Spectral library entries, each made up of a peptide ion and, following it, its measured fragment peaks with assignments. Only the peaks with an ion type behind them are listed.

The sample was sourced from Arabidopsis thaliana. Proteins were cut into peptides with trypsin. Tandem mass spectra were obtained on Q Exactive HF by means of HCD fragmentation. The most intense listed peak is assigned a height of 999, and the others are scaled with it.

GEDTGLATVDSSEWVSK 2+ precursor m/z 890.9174
129.102	276	y1-H2O
130.086	79	y1-NH3
147.112	186	y1
159.076	217	a2
173.128	123	internal TV-CO
187.071	392	b2
201.123	222	internal TV
217.081	98	internal DT
234.144	413	y2
274.104	69	a3
302.098	230	b3
333.214	209	y3
385.137	102	b4-H2O
403.147	199	b4
442.158	113	b5-H2O
460.166	82	b5
519.293	283	y4
545.257	210	a6
555.242	329	b6-H2O
573.253	303	b6
616.291	76	a7
626.278	248	b7-H2O
644.287	240	b7
727.326	89	b8-H2O
797.877	229	y15(2+)
798.377	302	y15(2+)+i
822.397	242	y7
826.386	100	b9-H2O
937.427	606	y8
1036.502	422	y9
1137.546	722	y10
1190.577	99	y11-H2O
1208.578	999	y11
1321.647	72	y12
1378.681	213	y13
Match probability: 0.99

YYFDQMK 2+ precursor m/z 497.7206
101.071	36	imm(Q)
120.081	46	imm(F)
129.102	40	y1-H2O
130.086	12	y1-NH3
136.076	999	imm(Y)
147.113	42	y1
244.093	18	internal DQ
263.102	10	internal FD
278.153	54	y2
299.139	446	a2
327.133	37	b2
388.199	39	y3-H2O
389.184	66	y3-NH3
391.161	120	internal FDQ
406.211	52	y3
521.240	93	y4
554.225	12	internal YFDQ
668.308	431	y5
831.369	189	y6
Match probability: 0.99

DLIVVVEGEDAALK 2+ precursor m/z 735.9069
102.055	23	imm(E)
129.102	135	y1-H2O
130.086	39	y1-NH3
147.113	120	y1
185.165	109	internal IV-CO
199.145	49	internal VV
199.181	34	internal LI-CO
201.123	340	a2
213.160	114	internal IV
227.176	30	internal LI
229.118	845	b2
260.197	96	y2
286.142	26	internal VEG
314.208	32	a3
331.234	46	y3
342.202	999	b3
402.270	132	y4
413.279	28	a4
427.254	94	internal VVVE
441.272	471	b4
517.299	86	y5
540.342	200	b5
639.408	32	b6
703.362	376	y7
832.404	349	y8
931.473	595	y9
1030.544	584	y10
1129.606	429	y11
1242.688	30	y12
Match probability: 0.99

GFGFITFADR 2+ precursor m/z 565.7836
120.081	954	imm(F)
175.118	310	y1
177.102	878	a2
205.097	387	b2
262.119	370	b3
290.147	58	y2
361.184	95	y3
508.251	262	y4
609.300	999	y5
722.380	714	y6
869.451	78	y7
926.469	646	y8
Match probability: 0.99

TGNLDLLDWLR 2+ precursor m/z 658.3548
131.081	47	a2
159.077	357	b2
159.090	42	imm(W)
172.071	36	internal GN
175.119	186	y1
200.139	158	internal NL-CO
201.123	110	internal LD-CO
228.134	105	internal NL
229.118	220	internal LD
245.124	36	a3
273.119	959	b3
288.203	108	y2
342.202	30	internal LDL
343.162	50	internal NLD
358.209	161	a4
386.204	129	b4
474.282	411	y3
483.223	66	b5-H2O
484.205	151	b5-NH3
501.232	153	b5
589.309	424	y4
597.286	79	b6-NH3
702.393	582	y5
815.478	583	y6
930.504	999	y7
1043.595	229	y8
1157.624	37	y9
Match probability: 0.99

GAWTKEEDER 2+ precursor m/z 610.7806
159.091	561	imm(W)
175.119	215	y1
230.150	81	internal TK
304.162	999	y2
315.144	118	b3
416.192	74	b4
546.752	177	y8(2+)
677.274	372	y5
805.374	341	y6
906.413	245	y7
917.393	243	b8
Match probability: 0.99